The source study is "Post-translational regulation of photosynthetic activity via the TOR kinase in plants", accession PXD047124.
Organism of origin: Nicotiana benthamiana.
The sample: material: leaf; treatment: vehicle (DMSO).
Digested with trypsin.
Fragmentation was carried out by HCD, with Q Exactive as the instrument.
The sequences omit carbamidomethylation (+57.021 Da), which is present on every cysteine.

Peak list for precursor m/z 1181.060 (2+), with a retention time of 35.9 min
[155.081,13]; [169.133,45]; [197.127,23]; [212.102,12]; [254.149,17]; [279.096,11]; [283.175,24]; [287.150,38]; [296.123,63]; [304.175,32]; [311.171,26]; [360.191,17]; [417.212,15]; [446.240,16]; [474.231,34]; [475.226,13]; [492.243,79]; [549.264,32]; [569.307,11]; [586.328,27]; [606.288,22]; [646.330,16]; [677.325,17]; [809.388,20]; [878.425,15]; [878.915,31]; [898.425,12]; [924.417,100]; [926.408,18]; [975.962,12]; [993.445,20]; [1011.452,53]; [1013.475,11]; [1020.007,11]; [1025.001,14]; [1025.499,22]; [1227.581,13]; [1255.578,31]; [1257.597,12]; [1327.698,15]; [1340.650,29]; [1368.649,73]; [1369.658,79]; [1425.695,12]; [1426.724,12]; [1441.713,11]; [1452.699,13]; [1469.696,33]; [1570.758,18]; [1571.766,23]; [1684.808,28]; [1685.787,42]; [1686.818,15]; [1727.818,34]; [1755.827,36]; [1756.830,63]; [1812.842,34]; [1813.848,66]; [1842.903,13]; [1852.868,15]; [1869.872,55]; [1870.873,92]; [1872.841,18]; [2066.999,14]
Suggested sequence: FRPSSAYDSPFLTTNAGGPVYN
Conf.: 0.99
Chemical formula: C107H153N27O34 | Theoretical neutral mass: 2360.1073 Da | Backbone bonds with an ion: 14 of 21 | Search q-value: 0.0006 | Measured neutral mass: 2360.105 Da | Cleavage: one end was not made by the enzyme | Residues whose order the peaks leave open: F1-R2, P3-A6, P10-F11, P19-V20, Y21-N22
Annotated peaks: 155.081 GP internal | 169.133 PV-CO internal | 197.127 PV internal | 212.102 GGP internal | 254.149 GPV internal | 279.096 y2-NH3 | 287.150 b2-NH3 | 296.123 y2 | 304.175 b2 | 311.171 GGPV internal | 360.191 PVY internal | 417.212 GPVY internal | 474.231 y4-H2O | 475.226 y4-NH3 | 492.243 y4 | 549.264 y5 | 606.288 y6 | 646.330 b6 | 677.325 y7 | 809.388 b7 | 878.425 b16++ | 898.425 b17-NH3++ | 924.417 b8 | 993.445 y10 | 1011.452 b9 | 1025.001 b20-NH3++ | 1025.499 b20-NH3++ isotope | 1227.581 a11 | 1255.578 b11 | 1340.650 a12 | 1368.649 b12 | 1369.658 b12 isotope | 1441.713 a13 | 1452.699 b13-NH3 | 1469.696 b13 | 1570.758 b14 | 1571.766 b14 isotope | 1684.808 b15 | 1755.827 b16 | 1756.830 b16 isotope | 1812.842 b17 | 1813.848 b17 isotope | 1852.868 b18-NH3 | 1869.872 b18 | 1870.873 b18 isotope